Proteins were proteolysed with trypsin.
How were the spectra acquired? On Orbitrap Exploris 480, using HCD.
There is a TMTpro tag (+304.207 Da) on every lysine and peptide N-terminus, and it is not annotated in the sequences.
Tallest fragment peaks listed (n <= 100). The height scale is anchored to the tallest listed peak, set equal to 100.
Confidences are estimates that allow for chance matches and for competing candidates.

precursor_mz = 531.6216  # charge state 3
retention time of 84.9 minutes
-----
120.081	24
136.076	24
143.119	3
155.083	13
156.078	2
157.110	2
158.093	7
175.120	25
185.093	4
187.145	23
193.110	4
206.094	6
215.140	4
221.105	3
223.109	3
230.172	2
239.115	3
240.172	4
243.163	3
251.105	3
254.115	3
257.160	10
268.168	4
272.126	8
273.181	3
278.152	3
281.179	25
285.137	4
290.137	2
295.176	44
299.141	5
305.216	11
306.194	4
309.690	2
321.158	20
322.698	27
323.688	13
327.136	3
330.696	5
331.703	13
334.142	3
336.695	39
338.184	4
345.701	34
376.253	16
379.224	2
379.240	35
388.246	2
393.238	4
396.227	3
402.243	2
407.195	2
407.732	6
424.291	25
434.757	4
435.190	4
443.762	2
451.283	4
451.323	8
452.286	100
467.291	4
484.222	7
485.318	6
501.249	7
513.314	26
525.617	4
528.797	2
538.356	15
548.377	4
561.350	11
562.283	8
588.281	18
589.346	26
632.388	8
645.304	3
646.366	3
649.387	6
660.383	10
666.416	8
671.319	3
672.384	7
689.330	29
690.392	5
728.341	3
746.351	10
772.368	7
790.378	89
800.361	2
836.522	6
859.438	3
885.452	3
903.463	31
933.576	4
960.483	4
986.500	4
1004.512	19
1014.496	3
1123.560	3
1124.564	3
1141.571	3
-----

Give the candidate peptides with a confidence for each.
FHTITTSYYR (confidence 0.99)

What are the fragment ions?
120.08 -> F immonium | 136.08 -> Y immonium | 157.11 -> y1-H2O+ | 158.09 -> y1-NH3+ | 175.12 -> y1+ | 187.15 -> internal TI-CO | 215.14 -> internal TI | 221.11 -> internal HT-H2O | 223.11 -> internal SY-CO | 239.12 -> internal HT | 251.11 -> internal SY | 272.13 -> internal TTS-H2O | 290.14 -> internal TTS | 295.18 -> b2++ | 299.14 -> internal YY-CO | 305.22 -> whole tag | 321.16 -> y2-NH3+ | 327.14 -> internal YY | 336.70 -> b3-H2O++ | 338.18 -> y2+ | 345.70 -> b3++ | 393.24 -> b4-H2O++ | 402.24 -> b4++ | 424.29 -> a1+ | 443.76 -> b5-H2O++ | 452.29 -> b1+ | 484.22 -> y3-NH3+ | 501.25 -> y3+ | 525.62 -> precursor-H2O+++ | 561.35 -> a2+ | 562.28 -> y9-H2O++ | 588.28 -> y4+ | 589.35 -> b2+ | 671.32 -> y5-H2O+ | 672.38 -> b3-H2O+ | 689.33 -> y5+ | 690.39 -> b3+ | 772.37 -> y6-H2O+ | 790.38 -> y6+ | 885.45 -> y7-H2O+ | 903.46 -> y7+ | 986.50 -> y8-H2O+ | 1004.51 -> y8+ | 1123.56 -> y9-H2O+ | 1124.56 -> y9-H2O+ 13C | 1141.57 -> y9+
Likely also present: AHFPGLQSK, 3+, precursor 531.66. Ions: 451.32 -> y1+ | 513.31 -> b2+ | 538.36 -> y2+ | 660.38 -> b3+ | 666.42 -> y3+ | 836.52 -> y5+ | 933.58 -> y6+